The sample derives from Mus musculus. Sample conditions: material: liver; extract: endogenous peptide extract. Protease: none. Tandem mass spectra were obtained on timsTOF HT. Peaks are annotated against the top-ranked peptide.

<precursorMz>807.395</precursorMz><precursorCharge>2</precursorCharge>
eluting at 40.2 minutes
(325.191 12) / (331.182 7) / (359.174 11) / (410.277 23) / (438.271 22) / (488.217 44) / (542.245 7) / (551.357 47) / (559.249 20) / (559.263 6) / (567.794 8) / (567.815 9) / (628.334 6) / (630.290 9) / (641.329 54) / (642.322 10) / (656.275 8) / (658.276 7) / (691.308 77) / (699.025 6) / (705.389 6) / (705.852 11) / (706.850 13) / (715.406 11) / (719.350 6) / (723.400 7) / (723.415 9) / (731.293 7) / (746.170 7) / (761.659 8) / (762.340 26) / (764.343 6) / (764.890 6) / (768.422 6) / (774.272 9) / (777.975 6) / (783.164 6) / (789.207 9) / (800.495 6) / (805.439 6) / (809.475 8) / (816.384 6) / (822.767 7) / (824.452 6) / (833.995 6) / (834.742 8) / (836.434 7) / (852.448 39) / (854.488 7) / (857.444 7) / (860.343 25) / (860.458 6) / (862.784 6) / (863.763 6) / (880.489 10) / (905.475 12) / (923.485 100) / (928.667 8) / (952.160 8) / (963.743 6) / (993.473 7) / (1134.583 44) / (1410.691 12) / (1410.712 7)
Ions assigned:
y6: 691.308
y7: 762.340
b4: 325.191
b5: 438.271
b6: 551.357
b8: 723.400
b9: 852.448
b10: 923.485
b12: 1134.583
b14: 1410.691
b8-H2O: 705.389
b10-H2O: 905.475
a5: 410.277
a9: 824.452
internal PNF: 359.174
internal PNFE: 488.217
internal PNFEA: 559.249
Ranked matches:
* PGGLLLGDEAPNFEAN | 0.99
Molecular formula: C71H108N18O25
Calculated mass: 1612.7733 Da
Intensity explained: 55%
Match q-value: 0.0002
Source protein: Peroxiredoxin-6 (Prdx6, O08709)
Species: Mus musculus
Neutral mass: 1612.775 Da